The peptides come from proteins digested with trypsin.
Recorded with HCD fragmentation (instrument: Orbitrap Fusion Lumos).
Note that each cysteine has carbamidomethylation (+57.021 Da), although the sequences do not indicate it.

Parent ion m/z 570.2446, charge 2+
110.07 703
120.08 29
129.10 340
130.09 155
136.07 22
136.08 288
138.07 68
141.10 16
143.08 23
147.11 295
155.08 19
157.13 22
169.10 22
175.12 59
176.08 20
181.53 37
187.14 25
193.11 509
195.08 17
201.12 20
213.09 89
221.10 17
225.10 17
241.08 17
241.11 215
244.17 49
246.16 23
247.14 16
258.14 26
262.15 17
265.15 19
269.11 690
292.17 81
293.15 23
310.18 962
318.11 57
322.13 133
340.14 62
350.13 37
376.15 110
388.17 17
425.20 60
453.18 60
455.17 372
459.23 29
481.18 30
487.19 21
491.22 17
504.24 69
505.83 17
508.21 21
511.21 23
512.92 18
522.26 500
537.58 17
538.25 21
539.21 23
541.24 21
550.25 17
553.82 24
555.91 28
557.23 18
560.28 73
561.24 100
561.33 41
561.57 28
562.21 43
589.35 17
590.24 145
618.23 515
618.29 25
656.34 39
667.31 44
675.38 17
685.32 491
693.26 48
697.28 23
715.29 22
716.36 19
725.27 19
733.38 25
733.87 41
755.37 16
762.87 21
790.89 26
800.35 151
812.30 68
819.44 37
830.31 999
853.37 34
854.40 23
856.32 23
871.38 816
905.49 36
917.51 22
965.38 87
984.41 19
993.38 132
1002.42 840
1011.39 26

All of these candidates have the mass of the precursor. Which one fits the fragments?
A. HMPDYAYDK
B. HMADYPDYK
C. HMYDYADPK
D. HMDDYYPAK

Select B (HMADYPDYK).

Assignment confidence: firm
Annotation: 110.07 (imm H); 129.10 (y1-H2O); 130.09 (y1-NH3); 136.08 (imm Y); 147.11 (y1); 213.09 (internal PD); 241.11 (a2); 269.11 (b2); 292.17 (y2-H2O); 293.15 (y2-NH3); 310.18 (y2); 318.11 (internal MAD); 322.13 (b3-H2O); 340.14 (b3); 350.13 (internal ADY); 376.15 (internal DYP); 425.20 (y3); 455.17 (b4); 481.18 (internal MADY); 504.24 (y4-H2O); 522.26 (y4); 539.21 (internal YPDY); 561.24 (p-H2O^2); 590.24 (a5); 618.23 (b5); 667.31 (y5-H2O); 685.32 (y5); 697.28 (b6-H2O); 715.29 (b6); 800.35 (y6); 812.30 (b7-H2O); 830.31 (b7); 853.37 (y7-H2O); 871.38 (y7); 965.38 (a8); 984.41 (y8-H2O); 993.38 (b8); 1002.42 (y8)